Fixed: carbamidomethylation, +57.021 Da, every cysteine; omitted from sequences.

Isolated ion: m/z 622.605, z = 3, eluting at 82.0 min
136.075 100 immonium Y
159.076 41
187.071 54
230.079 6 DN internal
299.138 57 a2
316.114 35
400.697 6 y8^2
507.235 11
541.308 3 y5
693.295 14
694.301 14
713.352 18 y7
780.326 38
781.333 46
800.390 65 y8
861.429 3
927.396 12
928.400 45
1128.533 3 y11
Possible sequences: {"YYM(+15.99)TYDNVSGDHSGLK": "65%", "YYM(+15.99)TYDNVSGDHSGIK": "25%"}
These differ only by I and L, which have the same mass.
Neutral mass: 1864.793 Da

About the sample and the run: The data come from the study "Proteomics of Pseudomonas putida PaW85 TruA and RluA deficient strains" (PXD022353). The sample was obtained from Pseudomonas putida KT2440. Experimental condition: strain: PaW85 (KT2440 isogenic); material: whole cells; genotype: wild type; medium: M9 glucose + casamino acids; time: mid-log phase. The digestion used trypsin. Note that the instrument was LTQ Orbitrap XL.